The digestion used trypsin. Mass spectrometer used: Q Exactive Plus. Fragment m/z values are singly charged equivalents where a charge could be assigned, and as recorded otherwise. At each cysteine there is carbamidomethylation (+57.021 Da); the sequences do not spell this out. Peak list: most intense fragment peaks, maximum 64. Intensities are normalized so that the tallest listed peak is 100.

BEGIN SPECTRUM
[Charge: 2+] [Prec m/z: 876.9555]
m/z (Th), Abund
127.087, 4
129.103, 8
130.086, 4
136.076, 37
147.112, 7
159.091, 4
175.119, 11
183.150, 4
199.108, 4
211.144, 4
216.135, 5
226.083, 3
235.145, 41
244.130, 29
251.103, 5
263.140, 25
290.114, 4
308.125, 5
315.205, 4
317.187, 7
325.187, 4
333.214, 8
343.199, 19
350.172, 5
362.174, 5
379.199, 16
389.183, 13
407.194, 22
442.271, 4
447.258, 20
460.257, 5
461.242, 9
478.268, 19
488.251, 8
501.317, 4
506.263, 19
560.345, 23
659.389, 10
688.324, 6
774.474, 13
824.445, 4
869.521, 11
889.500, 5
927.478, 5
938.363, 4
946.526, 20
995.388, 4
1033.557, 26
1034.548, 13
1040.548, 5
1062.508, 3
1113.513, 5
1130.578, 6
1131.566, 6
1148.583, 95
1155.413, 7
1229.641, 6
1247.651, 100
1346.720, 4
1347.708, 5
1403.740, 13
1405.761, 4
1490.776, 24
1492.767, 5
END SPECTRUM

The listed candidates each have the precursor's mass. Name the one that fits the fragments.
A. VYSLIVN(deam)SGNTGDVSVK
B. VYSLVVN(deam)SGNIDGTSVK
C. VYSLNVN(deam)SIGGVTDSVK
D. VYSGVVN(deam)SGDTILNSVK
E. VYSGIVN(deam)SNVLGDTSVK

D
Compare the matched b and y ions: 6 for A, 6 for B, 6 for C, 17 for D and 8 for E.

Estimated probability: 0.98
Peaks accounted for:
y12	1247.651
y11	1148.583
a2	235.145
Y immonium	136.076
internal SGV	244.130
y10	1033.557
b2	263.140
y15	1490.776
y5	560.345
b4	407.194
y9	946.526
y4	447.258
internal SGVV	343.199
b5	506.263
a5	478.268
a4	379.199
y14	1403.740
y7	774.474
b4-H2O	389.183
y3	333.214
y1-H2O	129.103
b5-H2O	488.251
y1	147.112
y11-H2O	1130.578
y12-H2O	1229.641
y11-NH3	1131.566
b3	350.172
y8	889.500
internal YSG	308.125
internal YS	251.103
internal YSG-H2O	290.114
y3-H2O	315.205
y13	1346.720
y1-NH3	130.086